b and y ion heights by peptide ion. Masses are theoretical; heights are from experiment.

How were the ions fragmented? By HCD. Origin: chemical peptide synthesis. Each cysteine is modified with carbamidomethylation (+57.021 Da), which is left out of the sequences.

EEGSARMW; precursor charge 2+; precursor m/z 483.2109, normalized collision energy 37
205.097	17	y1
259.092	4	b2
325.658	3	y5 2+
336.138	9	y2
492.239	25	y3
563.276	53	y4
630.284	2	b6
650.308	22	y5
707.329	100	y6
836.372	7	y7

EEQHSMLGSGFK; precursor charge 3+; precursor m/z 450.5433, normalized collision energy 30
147.113	18	y1
219.621	5	y4 2+
294.181	12	y2
304.674	2	y6 2+
351.203	19	y3
438.235	21	y4
482.239	6	y9 2+
495.256	100	y5
524.210	1	b4
608.340	37	y6
611.242	3	b5
739.381	4	y7
742.282	2	b6
826.413	8	y8
963.472	1	y9

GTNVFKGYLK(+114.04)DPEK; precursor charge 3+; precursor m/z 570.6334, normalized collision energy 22
147.113	6	y1
159.076	19	b2
273.119	10	b3
365.690	6	y5 2+
372.188	12	b4
373.208	25	y3
422.232	6	y6 2+
434.222	1	b8 2+
488.235	11	y4
490.764	1	b9 2+
503.764	2	y7 2+
519.256	2	b5
532.275	4	y8 2+
596.322	7	y9 2+
611.833	7	b10 2+
669.346	19	b11 2+
669.856	92	y10 2+
704.373	2	b7
719.390	37	y11 2+
730.373	16	y5
776.412	100	y12 2+
782.394	6	b13 2+
843.457	5	y6
867.436	7	b8
980.520	3	b9
1063.542	2	y8

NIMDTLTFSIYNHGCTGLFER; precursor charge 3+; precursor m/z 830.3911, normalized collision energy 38
175.119	69	y1
226.119	14	y3 2+
228.134	78	b2
304.162	12	y2
359.175	14	b3
451.230	15	y3
538.751	18	y9 2+
595.772	12	y10 2+
621.336	16	y5
677.304	15	y11 2+
722.383	25	y6
777.362	12	y13 2+
850.896	12	y14 2+
882.414	19	y7
901.420	6	y15 2+
939.435	100	y8
1076.494	58	y9
1190.537	49	y10
1353.600	49	y11
1466.685	5	y12
1553.717	15	y13
1700.785	6	y14

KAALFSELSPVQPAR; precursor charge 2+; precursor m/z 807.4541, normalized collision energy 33
175.119	18	y1
200.139	6	b2
271.176	14	b3
343.209	27	y3
384.261	24	b4
471.267	6	y4
531.329	18	b5
618.361	6	b6
667.389	53	y6
747.404	10	b7
754.421	63	y7
860.488	8	b8
867.505	49	y8
947.520	10	b9
996.547	31	y9
1083.579	100	y10
1230.648	88	y11
1271.699	4	b12
1343.732	29	y12
1414.769	27	y13
1485.806	20	y14

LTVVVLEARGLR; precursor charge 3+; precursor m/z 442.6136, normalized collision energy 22
215.139	16	b2
286.685	3	y5 2+
314.207	1	b3
407.748	5	y7 2+
413.276	1	b4
457.283	23	y8 2+
506.817	47	y9 2+
556.351	100	y10 2+
606.875	34	y11 2+

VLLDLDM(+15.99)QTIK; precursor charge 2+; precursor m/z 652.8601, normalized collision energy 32
147.113	11	y1
213.160	100	b2
260.197	5	y2
326.244	5	b3
361.245	8	y3
432.728	6	y7 2+
441.271	10	b4
489.303	6	y4
490.242	2	y8 2+
546.784	6	y9 2+
603.326	1	y10 2+
636.339	15	y5
751.365	26	y6
864.450	24	y7
979.477	47	y8
1092.561	44	y9
1205.645	4	y10

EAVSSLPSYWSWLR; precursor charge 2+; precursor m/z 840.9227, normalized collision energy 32
175.119	3	y1
201.087	16	b2
288.203	1	y2
300.155	5	b3
387.187	2	b4
474.219	1	b5
474.282	1	y3
547.775	4	y8 2+
561.314	4	y4
747.394	5	y5
910.457	3	y6
997.489	4	y7
1094.542	100	y8
1207.626	8	y9
1294.658	9	y10
1381.690	17	y11
1480.758	2	y12